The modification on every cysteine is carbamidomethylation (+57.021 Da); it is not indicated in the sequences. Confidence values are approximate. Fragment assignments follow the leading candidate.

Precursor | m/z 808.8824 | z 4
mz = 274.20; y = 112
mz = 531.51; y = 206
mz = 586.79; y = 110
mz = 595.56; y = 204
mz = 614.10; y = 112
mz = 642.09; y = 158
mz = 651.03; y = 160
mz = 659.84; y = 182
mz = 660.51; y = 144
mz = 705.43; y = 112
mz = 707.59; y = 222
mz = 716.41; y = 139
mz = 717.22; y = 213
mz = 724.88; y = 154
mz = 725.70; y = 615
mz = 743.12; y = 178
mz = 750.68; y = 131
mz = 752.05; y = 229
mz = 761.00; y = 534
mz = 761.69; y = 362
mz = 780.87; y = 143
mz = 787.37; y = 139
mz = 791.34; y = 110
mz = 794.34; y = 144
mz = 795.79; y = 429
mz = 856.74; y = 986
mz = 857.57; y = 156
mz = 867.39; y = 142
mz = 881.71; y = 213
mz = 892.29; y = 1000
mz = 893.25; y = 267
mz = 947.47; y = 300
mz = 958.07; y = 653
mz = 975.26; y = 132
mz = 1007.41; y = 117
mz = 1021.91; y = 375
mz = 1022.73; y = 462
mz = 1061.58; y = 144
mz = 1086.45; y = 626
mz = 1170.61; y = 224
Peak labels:
y2 +VR 274.20
y6 705.43
y10 1061.58
y12++ +EK 659.84
y14++ +AM 761.00
y16++ +LV 867.39
y20+++ 761.69
b10++ 614.10
b12++ +LC 750.68
b14++ +LV 856.74
b15++ +A 892.29
b16++ +M 958.07
b17++ +E 1022.73
b18++ +K 1086.45
b20++ +PA 1170.61
b20+++ 780.87
Leading candidate: DVMQNHLLQ(deam)M(ox)LCLVAMEKPASTNSDDVR - very low, 25% / DVMQN(deam)HLLQM(ox)LCLVAMEKPASTNSDDVR - very low, 20% / DVMQ(deam)NHLLQM(ox)LCLVAMEKPASTNSDDVR - very low, 15% / DVM(ox)QNHLLQ(deam)MLCLVAMEKPASTNSDDVR - very low, 10%
Observed mass: 3231.500 Da

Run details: Source organism: Homo sapiens. The protein sample was treated with trypsin for digestion. Spectra were recorded on LTQ Orbitrap using CID fragmentation. Fragment masses are of low resolution, good to about 0.5 m/z.